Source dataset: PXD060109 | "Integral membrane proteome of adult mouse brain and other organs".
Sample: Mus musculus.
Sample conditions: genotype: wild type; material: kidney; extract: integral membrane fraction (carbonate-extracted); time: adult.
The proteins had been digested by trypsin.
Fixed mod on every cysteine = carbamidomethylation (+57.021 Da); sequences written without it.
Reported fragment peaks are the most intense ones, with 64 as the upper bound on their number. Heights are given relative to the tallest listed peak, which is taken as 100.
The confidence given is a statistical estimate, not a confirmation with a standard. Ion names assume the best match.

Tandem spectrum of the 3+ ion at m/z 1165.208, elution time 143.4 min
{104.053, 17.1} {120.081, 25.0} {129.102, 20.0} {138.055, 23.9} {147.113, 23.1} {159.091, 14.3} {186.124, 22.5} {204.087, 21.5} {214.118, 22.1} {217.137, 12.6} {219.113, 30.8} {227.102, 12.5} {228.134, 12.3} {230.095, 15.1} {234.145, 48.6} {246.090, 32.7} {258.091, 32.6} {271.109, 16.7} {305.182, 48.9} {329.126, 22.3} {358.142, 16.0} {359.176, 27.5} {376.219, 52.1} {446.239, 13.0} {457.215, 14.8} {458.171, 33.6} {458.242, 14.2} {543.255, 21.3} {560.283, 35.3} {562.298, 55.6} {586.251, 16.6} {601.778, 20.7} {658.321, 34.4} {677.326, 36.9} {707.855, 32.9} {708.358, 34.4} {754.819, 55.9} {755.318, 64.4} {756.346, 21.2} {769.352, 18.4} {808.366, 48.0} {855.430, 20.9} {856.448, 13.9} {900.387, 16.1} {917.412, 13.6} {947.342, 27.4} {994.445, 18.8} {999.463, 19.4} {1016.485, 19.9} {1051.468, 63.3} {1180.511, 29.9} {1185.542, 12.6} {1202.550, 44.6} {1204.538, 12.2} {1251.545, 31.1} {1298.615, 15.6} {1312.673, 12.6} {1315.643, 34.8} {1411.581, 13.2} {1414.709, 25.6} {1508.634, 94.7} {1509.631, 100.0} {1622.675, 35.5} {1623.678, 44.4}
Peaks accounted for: 1509.631 [y13 isotope], 1508.634 [y13], 755.318 [y13++ isotope], 1051.468 [y9], 754.819 [y13++], 562.298 [y5], 376.219 [y4], 305.182 [y3], 234.145 [y2], 808.366 [y7], 1202.550 [b11], 1623.678 [y14 isotope], 677.326 [y6], 1622.675 [y14], 560.283 [b5], 1315.643 [b12], 458.171 [PCAE internal], 246.090 [MN internal], 258.091 [PC internal], 1251.545 [y11], 219.113 [b2], 1180.511 [y10], 359.176 [LMN internal], 1414.709 [b13], 120.081 [imm. F], 147.113 [y1], 186.124 [NV-CO internal], 329.126 [PCA internal], 214.118 [NV internal], 543.255 [b5-NH3], 129.102 [y1-H2O], 1016.485 [b9], 999.463 [b9-NH3], 994.445 [y8], 769.352 [b7-NH3], 104.053 [imm. M], 586.251 [PEMVE internal], 900.387 [b8-NH3], 358.142 [PEM internal], 1298.615 [b12-NH3], 230.095 [PC-CO internal], 457.215 [PEMV internal], 159.091 [imm. W], 458.242 [VLMN internal], 917.412 [b8], 1411.581 [y12], 446.239 [b4], 227.102 [PE internal], 228.134 [LN internal]
Ranking:
#1 FALNNPEMVEGLVLMNVNPCAEGWMDWAASK | very strong, 99%
Share of listed intensity explained: 83%
Cleavages seen: 22 of 30
Organism: Mus musculus
Precursor neutral mass: 3492.602 Da